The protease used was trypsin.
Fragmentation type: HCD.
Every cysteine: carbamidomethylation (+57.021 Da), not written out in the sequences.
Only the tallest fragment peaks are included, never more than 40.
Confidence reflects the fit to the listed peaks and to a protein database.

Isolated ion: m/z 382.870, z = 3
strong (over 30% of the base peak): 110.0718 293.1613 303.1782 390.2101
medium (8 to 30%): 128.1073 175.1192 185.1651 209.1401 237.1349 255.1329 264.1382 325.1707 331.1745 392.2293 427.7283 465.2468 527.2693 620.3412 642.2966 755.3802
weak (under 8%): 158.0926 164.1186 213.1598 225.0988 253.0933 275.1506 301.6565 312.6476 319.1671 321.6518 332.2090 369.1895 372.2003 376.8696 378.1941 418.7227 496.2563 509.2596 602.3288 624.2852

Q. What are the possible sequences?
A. (ac)-IHVIDHSGAR [probable]

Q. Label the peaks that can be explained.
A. 110.0718 -> H immonium, 128.1073 -> a1, 158.0926 -> y1-NH3, 175.1192 -> y1, 185.1651 -> int VI-CO, 209.1401 -> int HV-CO, 213.1598 -> int VI, 225.0988 -> int HS, 237.1349 -> int HV, 253.0933 -> int DH, 255.1329 -> y5-H2O²⁺, 264.1382 -> y5²⁺, 275.1506 -> b2-H2O, 293.1613 -> b2, 303.1782 -> y3, 312.6476 -> y6-H2O²⁺, 321.6518 -> y6²⁺, 331.1745 -> y9³⁺, 369.1895 -> y7-H2O²⁺, 372.2003 -> y4-H2O, 376.8696 -> parent-H2O³⁺, 378.1941 -> y7²⁺, 390.2101 -> y4, 392.2293 -> b3, 418.7227 -> y8-H2O²⁺, 427.7283 -> y8²⁺, 465.2468 -> int HVID, 496.2563 -> y9²⁺, 509.2596 -> y5-H2O, 527.2693 -> y5, 602.3288 -> b5-H2O, 620.3412 -> b5, 624.2852 -> y6-H2O, 642.2966 -> y6, 755.3802 -> y7